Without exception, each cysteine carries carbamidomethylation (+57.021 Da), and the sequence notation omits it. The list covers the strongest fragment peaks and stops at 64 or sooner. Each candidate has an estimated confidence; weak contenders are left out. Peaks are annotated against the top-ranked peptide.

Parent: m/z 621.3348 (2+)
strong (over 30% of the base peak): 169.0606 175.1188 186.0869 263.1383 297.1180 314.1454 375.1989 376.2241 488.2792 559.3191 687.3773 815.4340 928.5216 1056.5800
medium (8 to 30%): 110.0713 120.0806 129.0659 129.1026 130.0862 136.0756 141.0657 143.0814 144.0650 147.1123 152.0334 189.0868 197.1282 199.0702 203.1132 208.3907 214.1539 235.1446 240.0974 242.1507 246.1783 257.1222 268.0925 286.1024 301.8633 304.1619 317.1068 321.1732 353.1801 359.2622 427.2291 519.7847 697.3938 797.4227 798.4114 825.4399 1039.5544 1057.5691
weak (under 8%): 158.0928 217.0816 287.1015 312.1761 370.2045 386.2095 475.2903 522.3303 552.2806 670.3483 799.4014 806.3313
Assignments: 158.0928 -> a2; 169.0606 -> b2-NH3; 175.1188 -> y1; 186.0869 -> b2; 214.1539 -> internal QL-CO; 242.1507 -> internal QL; 257.1222 -> internal QQ; 297.1180 -> b3-NH3; 304.1619 -> y2; 314.1454 -> b3; 375.1989 -> y3; 427.2291 -> b4; 488.2792 -> y4; 519.7847 -> y9-H2O 2+; 559.3191 -> y5; 670.3483 -> y6-NH3; 687.3773 -> y6; 797.4227 -> y7-H2O; 798.4114 -> y7-NH3; 815.4340 -> y7; 928.5216 -> y8; 1039.5544 -> y9-NH3; 1056.5800 -> y9
Rank 1: GQQLQQAIAER
Confidence: 99%
Chemical formula: C51H88N18O18; Precursor error: +2.1 ppm; Measured neutral mass: 1240.655 Da

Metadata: Protease for the digest: trypsin. Tandem mass spectra were obtained on Q Exactive by means of HCD fragmentation.